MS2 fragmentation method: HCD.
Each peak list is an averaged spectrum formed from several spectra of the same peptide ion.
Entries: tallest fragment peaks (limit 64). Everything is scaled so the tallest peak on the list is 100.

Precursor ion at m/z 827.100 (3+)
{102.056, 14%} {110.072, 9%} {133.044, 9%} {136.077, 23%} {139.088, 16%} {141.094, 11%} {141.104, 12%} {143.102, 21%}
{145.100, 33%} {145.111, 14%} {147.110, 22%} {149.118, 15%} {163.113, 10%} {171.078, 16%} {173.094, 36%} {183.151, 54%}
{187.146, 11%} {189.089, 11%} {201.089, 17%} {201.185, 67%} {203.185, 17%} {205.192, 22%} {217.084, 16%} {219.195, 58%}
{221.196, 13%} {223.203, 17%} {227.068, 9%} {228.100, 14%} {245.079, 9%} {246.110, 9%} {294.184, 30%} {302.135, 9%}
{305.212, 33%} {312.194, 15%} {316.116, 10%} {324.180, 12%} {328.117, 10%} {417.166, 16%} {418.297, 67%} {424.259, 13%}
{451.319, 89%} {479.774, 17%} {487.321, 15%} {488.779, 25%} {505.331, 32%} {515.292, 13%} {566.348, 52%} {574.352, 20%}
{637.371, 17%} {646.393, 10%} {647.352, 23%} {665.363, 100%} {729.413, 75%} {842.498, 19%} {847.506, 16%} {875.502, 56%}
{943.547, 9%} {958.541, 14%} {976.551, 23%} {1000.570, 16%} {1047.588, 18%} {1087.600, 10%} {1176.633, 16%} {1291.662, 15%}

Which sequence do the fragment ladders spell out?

The 3+ precursor ion, m/z 827.100, has neutral mass 2478.278 Da.

y series from the C-terminal end, starting value H2O + H+ (19.018):
y1 451.319: +432.301 = K(+304.21)
y2 566.348: +115.029 = D
y3 729.413: +163.065 = Y
y4 842.498: +113.085 = L/I
y5 943.547: +101.049 = T
y6 1000.570: +57.023 = G
y7 1087.600: +87.030 = S
Mass difference, last y ion to MH+: 1391.69 = an open gap

b ladder, starting at 1.007 for a proton, read from the N-terminus:
b1 418.297: +417.290 = L/I with the terminal +304.21
b2 505.331: +87.034 = S
b? 665.363: +160.032 = a gap that may be C + G (this step gives no order)
b? 875.502: +210.139 = a gap that may be L/I + P (this step gives no order)
b? 976.551: +101.049 = T
b? 1047.588: +71.037 = A
b? 1176.633: +129.045 = E
b? 1291.662: +115.029 = D

Between the cleavages of b 1291.662 and y 1087.600, by the precursor mass: 101.03 = T

Together the steps give (+304.21)-LS(160.032 Da)(210.139 Da)TAEDTSGTLYDK(+304.21), with each open stretch written as its mass. L stands for leucine or isoleucine, which have the same mass.

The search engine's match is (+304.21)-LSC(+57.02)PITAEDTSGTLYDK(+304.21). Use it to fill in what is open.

C(+57.02) accounts for the 160.032 gap (calc. 160.031).
PI accounts for the 210.139 gap (calc. 210.137).
Its calculated mass is 2478.277 Da, and the precursor gives 2478.278.

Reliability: 99%
Ions assigned: E immonium = 102.056; C(cam) immonium = 133.044; Y immonium = 136.077; internal-TA-CO = 145.100; internal-TS-H2O = 171.078; internal-TA = 173.094; internal-TS = 189.089; internal-AE = 201.089; internal-DT = 217.084; internal-ED-H2O = 227.068; internal-TSG-H2O = 228.100; internal-ED = 245.079; internal-TSG = 246.110; internal-PIT-H2O = 294.184; internal-TAE = 302.135; tag ion = 305.212; internal-PIT = 312.194; internal-AED = 316.116; internal-TAED = 417.166; b1 = 418.297; y1 = 451.319; b2-H2O = 487.321; b2 = 505.331; y2 = 566.348; a3 = 637.371; b3-H2O = 647.352; b3 = 665.363; y3 = 729.413; y4 = 842.498; a5 = 847.506; b5 = 875.502; y5 = 943.547; b6-H2O = 958.541; b6 = 976.551; y6 = 1000.570; b7 = 1047.588; y7 = 1087.600; b8 = 1176.633; b9 = 1291.662